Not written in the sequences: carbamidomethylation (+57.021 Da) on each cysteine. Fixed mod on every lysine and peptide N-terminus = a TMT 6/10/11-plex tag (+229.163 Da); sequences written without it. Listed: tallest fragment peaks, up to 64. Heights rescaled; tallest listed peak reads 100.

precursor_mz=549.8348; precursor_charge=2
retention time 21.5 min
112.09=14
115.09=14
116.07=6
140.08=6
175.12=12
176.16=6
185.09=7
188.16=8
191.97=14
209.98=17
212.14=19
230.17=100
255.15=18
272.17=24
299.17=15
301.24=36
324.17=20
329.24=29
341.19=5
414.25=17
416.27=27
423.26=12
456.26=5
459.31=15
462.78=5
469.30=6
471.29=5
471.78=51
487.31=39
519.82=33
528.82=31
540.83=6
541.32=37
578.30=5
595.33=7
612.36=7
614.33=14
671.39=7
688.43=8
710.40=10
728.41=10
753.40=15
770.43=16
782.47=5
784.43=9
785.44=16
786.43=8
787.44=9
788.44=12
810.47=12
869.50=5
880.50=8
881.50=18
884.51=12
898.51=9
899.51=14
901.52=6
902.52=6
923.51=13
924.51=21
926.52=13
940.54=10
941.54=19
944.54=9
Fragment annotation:
* 175.12 = y1+ +R
* 272.17 = y2+ +P
* 612.36 = y5+ +PSR
* 770.43 = y7+ +SA
* 329.24 = b1+ +V
* 416.27 = b2+ +S
* 487.31 = b3+ +A
* 671.39 = b5+ +PS
* 414.25 = b6++ +R
* 462.78 = b7++ +P
* 255.15 = y2-NH3+
* 595.33 = y5-NH3+
* 753.40 = y7-NH3+
* 469.30 = b3-H2O+
* 810.47 = b6-NH3+
* 301.24 = a1+
* 459.31 = a3+
* 540.83 = precursor-H2O++
* 541.32 = precursor-NH3++
* 341.19 = int(PSR)
* 112.09 = Imm-R-NH3
* 230.17 = tag ion
Likeliest peptide: VSAPSRPR
Posterior probability: 99%
Calculated mass: 1097.6508 Da | Precursor mass error: +3.8 ppm | Share of listed intensity explained: 46% | Protein match: Smoothelin-like protein 1 (Smtnl1, Q99LM3) | Taxon: Mus musculus | Precursor neutral mass: 1097.655 Da | Stretches of unproven order: P4-S5

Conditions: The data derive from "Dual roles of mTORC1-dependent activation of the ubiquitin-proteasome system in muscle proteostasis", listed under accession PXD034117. Biological source: Mus musculus. Gastrocnemius or tibialis anterior lysed in SDC, trypsin digested, TMT 10-plex labeled, high-pH fractionated into 12 fractions; nanoLC (EASY-nLC 1000, C18, 90 min gradient) on Q Exactive HF, HCD. Sample details: material: skeletal muscle. Protease used: trypsin. The data come from Q Exactive HF.